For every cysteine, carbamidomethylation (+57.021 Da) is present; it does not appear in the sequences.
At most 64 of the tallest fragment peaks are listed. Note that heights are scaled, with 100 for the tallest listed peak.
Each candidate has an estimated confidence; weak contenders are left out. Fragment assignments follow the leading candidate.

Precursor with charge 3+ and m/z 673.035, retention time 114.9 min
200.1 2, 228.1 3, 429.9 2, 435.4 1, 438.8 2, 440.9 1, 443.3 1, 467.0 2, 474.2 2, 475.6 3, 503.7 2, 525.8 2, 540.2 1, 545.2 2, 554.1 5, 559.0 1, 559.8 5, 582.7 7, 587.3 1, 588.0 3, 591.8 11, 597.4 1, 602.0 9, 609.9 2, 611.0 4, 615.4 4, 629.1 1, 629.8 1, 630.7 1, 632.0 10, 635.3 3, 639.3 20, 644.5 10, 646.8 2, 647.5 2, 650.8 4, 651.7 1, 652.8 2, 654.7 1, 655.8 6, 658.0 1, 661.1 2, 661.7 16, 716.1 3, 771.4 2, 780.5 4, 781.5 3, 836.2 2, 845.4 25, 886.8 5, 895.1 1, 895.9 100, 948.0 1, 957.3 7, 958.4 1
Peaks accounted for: 716.1 is y13++ | 780.5 is y14++ +E | 845.4 is y15++ +E | 895.9 is y16++ +T | 228.1 is b2+ +NL | 602.0 is b11++ | 200.1 is a2+
Rank 1: NLTEEMAGLDEIIVKLTK
Chance of being right: 90%
Modified residues: none | Formula: C88H153N21O30S | Cleavages seen: 5 of 17 | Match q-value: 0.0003 | Taxon: Mus musculus

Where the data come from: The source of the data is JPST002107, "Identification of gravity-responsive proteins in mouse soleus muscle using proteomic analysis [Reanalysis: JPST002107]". Taxon: Mus musculus. Recorded for this sample: strain: C57BL/6J; material: soleus muscle; treatment: hindlimb unloading. The proteins were cleaved with trypsin. The data come from LTQ Orbitrap Elite. Expect fragment mass errors of up to 0.5 m/z.